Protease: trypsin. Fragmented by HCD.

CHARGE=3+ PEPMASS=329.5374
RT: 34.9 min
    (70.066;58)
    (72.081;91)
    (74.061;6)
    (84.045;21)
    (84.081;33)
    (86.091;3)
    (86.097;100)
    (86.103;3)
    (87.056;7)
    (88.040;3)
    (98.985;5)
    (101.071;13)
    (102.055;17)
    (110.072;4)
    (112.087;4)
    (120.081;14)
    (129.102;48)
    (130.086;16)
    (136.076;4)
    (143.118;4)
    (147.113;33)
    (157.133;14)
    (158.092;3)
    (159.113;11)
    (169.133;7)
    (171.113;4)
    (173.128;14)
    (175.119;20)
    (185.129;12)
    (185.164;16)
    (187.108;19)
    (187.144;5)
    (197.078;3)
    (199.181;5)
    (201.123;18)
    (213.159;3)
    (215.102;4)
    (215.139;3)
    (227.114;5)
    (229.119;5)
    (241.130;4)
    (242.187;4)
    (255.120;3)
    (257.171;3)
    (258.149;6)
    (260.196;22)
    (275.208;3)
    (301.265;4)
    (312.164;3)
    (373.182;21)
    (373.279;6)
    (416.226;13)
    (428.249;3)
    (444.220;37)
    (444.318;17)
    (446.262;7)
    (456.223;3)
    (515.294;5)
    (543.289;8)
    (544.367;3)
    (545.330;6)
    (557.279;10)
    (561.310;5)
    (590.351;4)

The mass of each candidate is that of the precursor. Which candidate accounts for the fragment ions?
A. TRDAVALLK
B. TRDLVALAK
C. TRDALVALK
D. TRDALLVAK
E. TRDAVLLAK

TRDAVALLK, labeled A. Match counts for b and y ions: 9 for A, 3 for B, 5 for C, 5 for D and 6 for E.

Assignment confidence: 99%
Ions assigned: 72.081 [imm V] | 74.061 [y1++] | 84.081 [imm K-NH3] | 86.097 [imm L/I] | 88.040 [imm D] | 112.087 [imm R-NH3] | 129.102 [y1-H2O] | 130.086 [y1-NH3] | 143.118 [int. AV-CO] | 147.113 [y1] | 157.133 [int. AL-CO] | 171.113 [int. AV] | 185.129 [int. AL] | 187.144 [y3++] | 241.130 [b2-NH3] | 242.187 [y2-H2O] | 260.196 [y2] | 373.182 [b3] | 373.279 [y3] | 416.226 [a4] | 444.220 [b4] | 444.318 [y4] | 515.294 [a5] | 543.289 [b5]